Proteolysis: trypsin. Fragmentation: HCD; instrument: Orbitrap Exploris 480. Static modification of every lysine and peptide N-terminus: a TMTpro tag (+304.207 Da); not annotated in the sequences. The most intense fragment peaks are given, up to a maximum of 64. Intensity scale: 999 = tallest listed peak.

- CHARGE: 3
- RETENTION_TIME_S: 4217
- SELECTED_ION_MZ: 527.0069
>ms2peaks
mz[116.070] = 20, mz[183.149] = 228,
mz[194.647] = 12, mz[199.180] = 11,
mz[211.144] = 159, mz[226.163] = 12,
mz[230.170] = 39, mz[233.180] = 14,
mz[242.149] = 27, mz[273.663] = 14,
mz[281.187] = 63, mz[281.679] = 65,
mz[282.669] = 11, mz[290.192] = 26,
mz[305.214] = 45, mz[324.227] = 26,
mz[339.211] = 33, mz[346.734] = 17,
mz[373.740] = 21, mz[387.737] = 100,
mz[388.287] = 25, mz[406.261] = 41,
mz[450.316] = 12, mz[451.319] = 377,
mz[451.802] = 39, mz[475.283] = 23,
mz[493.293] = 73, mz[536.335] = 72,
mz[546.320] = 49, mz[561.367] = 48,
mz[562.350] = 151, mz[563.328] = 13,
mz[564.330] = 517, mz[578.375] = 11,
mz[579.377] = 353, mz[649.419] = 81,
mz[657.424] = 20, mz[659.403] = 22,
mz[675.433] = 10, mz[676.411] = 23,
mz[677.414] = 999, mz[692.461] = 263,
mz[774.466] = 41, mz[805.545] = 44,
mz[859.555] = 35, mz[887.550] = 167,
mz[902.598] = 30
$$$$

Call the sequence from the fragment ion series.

Neutral precursor mass: 1577.999 Da, from m/z 527.0069 at charge 3+.

In the y series, reading runs from the C-terminus and begins at water plus a proton (19.018):
y1 451.319: +432.301 = K(+304.21)
y2 579.377: +128.058 = Q
y3 692.461: +113.084 = L/I
y4 805.545: +113.084 = L/I
y5 902.598: +97.053 = P
Gap from the last y ion to MH+: 676.41 = an unresolved gap

b fragments, read from the N-terminus, starting with one proton (1.007):
b1 406.261: +405.254 = T with the terminal +304.21
b2 493.293: +87.032 = S
b3 564.330: +71.037 = A
b4 677.414: +113.084 = L/I
b5 774.466: +97.052 = P
b6 887.550: +113.084 = L/I
Last b -> MH+ - H2O (whole peptide): 673.45 = an unresolved gap

The peptide comes out as TSALPIIQK, calculated mass 1578.000 Da. Caveat: nothing in these steps tells L from I.

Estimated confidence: high
Fragment assignments: 451.319 = y1; 226.163 = y1^2; 579.377 = y2; 290.192 = y2^2; 692.461 = y3; 346.734 = y3^2; 805.545 = y4; 902.598 = y5; 451.802 = y5^2; 406.261 = b1; 493.293 = b2; 564.330 = b3; 677.414 = b4; 774.466 = b5; 887.550 = b6; 561.367 = y2-H2O; 562.350 = y2-NH3; 281.679 = y2-NH3^2; 675.433 = y3-NH3; 578.375 = y8-H2O^2; 475.283 = b2-H2O; 546.320 = b3-H2O; 659.403 = b4-H2O; 536.335 = a3; 649.419 = a4; 859.555 = a6; 183.149 = int. LP-CO; 211.144 = int. LP; 242.149 = int. IQ; 324.227 = int. LPI; 305.214 = intact tag